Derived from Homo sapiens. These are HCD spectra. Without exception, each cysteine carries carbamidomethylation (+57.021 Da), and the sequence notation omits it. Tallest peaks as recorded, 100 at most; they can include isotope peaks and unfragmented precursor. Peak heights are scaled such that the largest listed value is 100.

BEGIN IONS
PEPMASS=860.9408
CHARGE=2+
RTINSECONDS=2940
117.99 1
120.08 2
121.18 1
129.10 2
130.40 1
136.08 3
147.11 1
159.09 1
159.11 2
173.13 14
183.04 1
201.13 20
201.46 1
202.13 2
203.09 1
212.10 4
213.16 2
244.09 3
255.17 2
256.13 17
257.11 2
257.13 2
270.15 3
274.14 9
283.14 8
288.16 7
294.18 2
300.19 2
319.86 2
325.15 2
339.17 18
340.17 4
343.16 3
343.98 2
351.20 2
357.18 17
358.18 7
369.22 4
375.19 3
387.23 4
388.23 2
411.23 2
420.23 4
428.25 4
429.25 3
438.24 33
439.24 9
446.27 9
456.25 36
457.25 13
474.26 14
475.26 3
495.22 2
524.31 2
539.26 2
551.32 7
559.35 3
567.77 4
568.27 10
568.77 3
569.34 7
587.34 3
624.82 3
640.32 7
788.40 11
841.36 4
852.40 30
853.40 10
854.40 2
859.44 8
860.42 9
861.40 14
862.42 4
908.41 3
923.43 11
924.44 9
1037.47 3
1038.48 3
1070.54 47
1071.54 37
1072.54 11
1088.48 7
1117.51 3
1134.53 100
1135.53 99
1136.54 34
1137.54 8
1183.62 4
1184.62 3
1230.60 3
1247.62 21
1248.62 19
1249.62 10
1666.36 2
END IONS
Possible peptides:
- SLSSVLPNAPDM(ox)AQFK, secure
Modified residues: oxidation on M12 | Elemental formula: C75H121N19O25S | Calculated mass: 1719.8502 Da | Precursor mass error: +9.8 ppm | Protein: ADP-ribosylation factor GTPase-activating protein 3 (ARFGAP3, Q9NP61) | Protein positions: 474-489 | Organism: Homo sapiens | Measured neutral mass: 1719.867 Da | Stretches of unproven order: S1-L2, P10-D11, M12-Q14
Peaks accounted for: y1 (147.11), y2 (294.18), y5 (640.32), y7 (852.40), y8 (923.43), y9 (1037.47), y10 (1134.53), y10^2 (567.77), y11 (1247.62), b2 (201.13), b3 (288.16), b4 (375.19), b5 (474.26), b6 (587.34), y1-18 (129.10), y7-64 (788.40), y10-64 (1070.54), y10-17 (1117.51), y11-64 (1183.62), y11-17 (1230.60), b3-18 (270.15), b4-18 (357.18), b5-18 (456.25), b6-18 (569.34), a2 (173.13), a5 (446.27), a6 (559.35), internal PN (212.10), internal VL (213.16), internal SSV-18 (256.13), internal SSV (274.14), internal PNA (283.14), internal SVL (300.19), internal LSSV (387.23), internal PNAPD (495.22), F immonium (120.08), b2 isotope (202.13), internal SSV-18 isotope (257.13), b4-18 isotope (358.18), internal LSSV isotope (388.23), b5-18 isotope (457.25), b5 isotope (475.26), y7 isotope (853.40), y8 isotope (924.44), y9 isotope (1038.48), y10-64 isotope (1071.54), y10-64 2nd isotope (1072.54), y10 isotope (1135.53), y10 2nd isotope (1136.54), y10 3rd isotope (1137.54), y11-64 isotope (1184.62), y11 isotope (1248.62), y11 2nd isotope (1249.62)